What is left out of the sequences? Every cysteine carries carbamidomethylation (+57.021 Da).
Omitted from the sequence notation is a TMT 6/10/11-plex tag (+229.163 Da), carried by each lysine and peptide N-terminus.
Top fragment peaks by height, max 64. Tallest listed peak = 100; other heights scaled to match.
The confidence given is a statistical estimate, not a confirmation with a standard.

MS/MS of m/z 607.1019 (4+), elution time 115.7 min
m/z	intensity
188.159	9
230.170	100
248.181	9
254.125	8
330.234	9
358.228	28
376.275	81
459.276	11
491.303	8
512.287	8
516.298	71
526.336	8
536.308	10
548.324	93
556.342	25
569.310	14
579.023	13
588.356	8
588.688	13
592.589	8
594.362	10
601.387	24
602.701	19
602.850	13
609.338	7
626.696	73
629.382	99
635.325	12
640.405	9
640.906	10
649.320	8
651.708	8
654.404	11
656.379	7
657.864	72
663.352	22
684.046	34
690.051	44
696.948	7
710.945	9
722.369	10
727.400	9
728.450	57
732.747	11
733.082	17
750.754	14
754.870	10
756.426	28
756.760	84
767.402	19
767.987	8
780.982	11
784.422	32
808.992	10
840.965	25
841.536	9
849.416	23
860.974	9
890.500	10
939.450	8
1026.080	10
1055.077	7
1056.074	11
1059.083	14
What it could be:
- QTGIVLNRPVLRGEDGDK: confident
Modified residues: only the fixed ones | Molecular formula: C99[13C]8H183N29[15N]2O32 | Error: -2.9 ppm | Intensity explained: 68% | Bonds covered: 15 of 17 | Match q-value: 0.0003 | Source protein: Splicing factor 3B subunit 2 (SF3B2, Q13435) | Observed mass: 2424.378 Da | Order not shown by the fragments: N7-R8, G13-E14
Ions assigned:
230.17	whole tag
330.23	a1
358.23	b1
376.28	y1
459.28	b2
491.30	y2
516.30	b3
526.34	b12+++
548.32	y3
556.34	b8++
588.36	b14+++
588.69	b14+++ 13C
601.39	a4
602.85	parent-NH3++++
609.34	y9++
626.70	b15+++
629.38	b4
654.40	b10++
656.38	y16+++
657.86	y10++
663.35	y4
684.05	b17+++
710.95	b11++
727.40	y11-NH3++
728.45	b5
784.42	y12-NH3++
808.99	b13-NH3++
840.97	y13-NH3++
841.54	b6
849.42	y6
890.50	y14-NH3++
1026.08	y17-NH3++

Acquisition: Sample origin: Homo sapiens. Sample conditions: material: lung tissue; clinical group: never-smoker lung adenocarcinoma without EGFR or ALK alteration; extract: tryptic peptides, high-pH reversed-phase fraction, global proteome; fraction: 21. The sample was digested using trypsin. Acquisition details: instrument Q Exactive, fragmentation HCD.